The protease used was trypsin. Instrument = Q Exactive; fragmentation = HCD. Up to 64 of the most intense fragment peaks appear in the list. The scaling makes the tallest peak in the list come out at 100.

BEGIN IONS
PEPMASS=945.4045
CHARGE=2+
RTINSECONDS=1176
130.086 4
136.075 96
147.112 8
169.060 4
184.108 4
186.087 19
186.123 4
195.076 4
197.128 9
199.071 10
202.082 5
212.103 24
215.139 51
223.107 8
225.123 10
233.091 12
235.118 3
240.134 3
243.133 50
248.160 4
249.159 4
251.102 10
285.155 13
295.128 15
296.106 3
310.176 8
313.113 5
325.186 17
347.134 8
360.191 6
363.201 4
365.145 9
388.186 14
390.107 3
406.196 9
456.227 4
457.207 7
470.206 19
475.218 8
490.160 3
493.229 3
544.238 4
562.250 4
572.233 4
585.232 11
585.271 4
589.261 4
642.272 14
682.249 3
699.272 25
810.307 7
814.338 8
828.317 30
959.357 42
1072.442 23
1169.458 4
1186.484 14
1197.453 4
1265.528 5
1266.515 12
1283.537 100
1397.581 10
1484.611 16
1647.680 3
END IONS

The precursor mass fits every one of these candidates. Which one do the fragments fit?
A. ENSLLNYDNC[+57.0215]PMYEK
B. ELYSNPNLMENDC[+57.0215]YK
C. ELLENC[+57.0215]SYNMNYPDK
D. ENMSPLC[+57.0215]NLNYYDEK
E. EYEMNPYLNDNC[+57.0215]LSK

The peptide is ELYSNPNLMENDC[+57.0215]YK (B).

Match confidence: very high, 99%
Fragment matches:
  147.112 y1
  310.176 y2
  470.206 y3
  585.232 y4
  699.272 y5
  828.317 y6
  959.357 y7
  1072.442 y8
  1186.484 y9
  1283.537 y10
  642.272 y10(2+)
  1397.581 y11
  1484.611 y12
  1647.680 y13
  243.133 b2
  406.196 b3
  493.229 b4
  130.086 y1-NH3
  682.249 y5-NH3
  810.307 y6-H2O
  1169.458 y9-NH3
  1265.528 y10-H2O
  1266.515 y10-NH3
  225.123 b2-H2O
  388.186 b3-H2O
  475.218 b4-H2O
  589.261 b5-H2O
  215.139 a2
  184.108 int NP-CO
  202.082 int SN
  212.103 int NP
  223.107 int YS-CO
  233.091 int YS-H2O
  251.102 int YS
  325.186 int PNL
  347.134 int YSN-H2O
  365.145 int YSN
  390.107 int NDC[+57.0215]
  456.227 int PNLM
  490.160 int MEND
  585.271 int PNLME
  136.075 immonium Y